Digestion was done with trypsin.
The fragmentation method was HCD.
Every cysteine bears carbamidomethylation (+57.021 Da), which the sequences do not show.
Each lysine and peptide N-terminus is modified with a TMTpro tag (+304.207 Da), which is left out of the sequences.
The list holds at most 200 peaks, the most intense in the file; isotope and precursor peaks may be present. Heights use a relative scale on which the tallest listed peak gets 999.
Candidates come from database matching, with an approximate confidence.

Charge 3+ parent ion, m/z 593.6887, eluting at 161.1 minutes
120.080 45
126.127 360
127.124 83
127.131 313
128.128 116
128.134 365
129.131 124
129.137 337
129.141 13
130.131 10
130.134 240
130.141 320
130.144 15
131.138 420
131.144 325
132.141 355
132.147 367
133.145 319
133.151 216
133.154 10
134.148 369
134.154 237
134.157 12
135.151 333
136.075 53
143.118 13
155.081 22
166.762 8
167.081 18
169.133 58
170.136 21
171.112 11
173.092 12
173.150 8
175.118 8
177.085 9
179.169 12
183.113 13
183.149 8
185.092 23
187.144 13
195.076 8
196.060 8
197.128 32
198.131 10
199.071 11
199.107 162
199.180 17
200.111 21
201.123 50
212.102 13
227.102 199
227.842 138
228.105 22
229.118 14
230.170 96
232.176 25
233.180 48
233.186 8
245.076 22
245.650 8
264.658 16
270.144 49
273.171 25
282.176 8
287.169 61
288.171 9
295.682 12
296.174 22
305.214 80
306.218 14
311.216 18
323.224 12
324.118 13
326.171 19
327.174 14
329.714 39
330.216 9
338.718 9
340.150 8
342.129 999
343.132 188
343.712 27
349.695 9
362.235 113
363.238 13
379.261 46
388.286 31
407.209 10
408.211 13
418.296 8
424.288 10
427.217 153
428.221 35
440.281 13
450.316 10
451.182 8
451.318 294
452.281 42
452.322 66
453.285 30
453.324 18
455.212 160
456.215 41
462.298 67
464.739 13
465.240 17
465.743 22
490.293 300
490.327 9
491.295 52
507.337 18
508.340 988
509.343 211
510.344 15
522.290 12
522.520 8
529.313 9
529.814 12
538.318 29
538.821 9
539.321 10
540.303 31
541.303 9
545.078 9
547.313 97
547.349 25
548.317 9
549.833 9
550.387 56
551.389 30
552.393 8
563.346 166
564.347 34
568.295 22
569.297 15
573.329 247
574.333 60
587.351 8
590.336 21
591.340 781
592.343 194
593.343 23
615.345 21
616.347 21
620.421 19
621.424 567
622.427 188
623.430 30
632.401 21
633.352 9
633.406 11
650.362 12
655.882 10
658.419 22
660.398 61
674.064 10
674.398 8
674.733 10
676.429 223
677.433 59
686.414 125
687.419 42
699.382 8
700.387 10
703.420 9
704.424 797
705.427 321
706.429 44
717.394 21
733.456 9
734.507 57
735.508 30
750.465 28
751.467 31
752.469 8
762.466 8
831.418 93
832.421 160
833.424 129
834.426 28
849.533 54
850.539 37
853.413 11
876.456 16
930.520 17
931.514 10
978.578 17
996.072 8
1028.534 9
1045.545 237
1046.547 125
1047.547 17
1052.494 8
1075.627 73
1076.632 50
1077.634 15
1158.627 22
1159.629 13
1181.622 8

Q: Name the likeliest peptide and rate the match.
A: GQTIPEDILGK
Reliability: 99%
Next best: -

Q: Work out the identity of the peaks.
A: tag reporter (126.127); tag reporter (127.124); tag reporter (127.131); tag reporter (128.128); tag reporter (128.134); tag reporter (129.131); tag reporter (129.137); tag reporter (129.141); tag reporter (130.131); tag reporter (130.134); tag reporter (130.141); tag reporter (130.144); tag reporter (131.138); tag reporter (131.144); tag reporter (132.141); tag reporter (132.147); tag reporter (133.145); tag reporter (133.151); tag reporter (133.154); tag reporter (134.148); tag reporter (134.154); tag reporter (134.157); tag reporter (135.151); int LG-CO (143.118); int LG (171.112); int PE-CO (199.107); int PE-CO M+1 (200.111); int DI-CO (201.123); int PE (227.102); int PE M+1 (228.105); int DI (229.118); int ED (245.076); cleaved tag (305.214); cleaved tag M+1 (306.218); y3^2 (311.216); int PED-H2O (324.118); int PED (342.129); int PED M+1 (343.132); b1 (362.235); b1 M+1 (363.238); y1 (451.318); y1 M+1 (452.322); y1 M+2 (453.324); int IPED (455.212); int IPED M+1 (456.215); a2 (462.298); b2 (490.293); y2-H2O (490.327); b2 M+1 (491.295); y2 (508.340); y2 M+1 (509.343); y2 M+2 (510.344); y7-H2O^2 (529.313); y7-H2O^2 M+1 (529.814); y7^2 (538.318); y7^2 M+1 (538.821); y7^2 M+2 (539.321); a3 (563.346); a3 M+1 (564.347); int PEDIL (568.295); int PEDIL M+1 (569.297); b3-H2O (573.329); b3-H2O M+1 (574.333); b3 (591.340); b3 M+1 (592.343); b3 M+2 (593.343); y3 (621.424); y3 M+1 (622.427); y3 M+2 (623.430); a4 (676.429); a4 M+1 (677.433); b4-H2O (686.414); b4-H2O M+1 (687.419); b4 (704.424); b4 M+1 (705.427); b4 M+2 (706.429); y4 (734.507); y4 M+1 (735.508); y5 (849.533); y5 M+1 (850.539); b6 (930.520); y6 (978.578); b7 (1045.545); b7 M+1 (1046.547); b7 M+2 (1047.547); y7 (1075.627); y7 M+1 (1076.632); y7 M+2 (1077.634); b8 (1158.627); b8 M+1 (1159.629)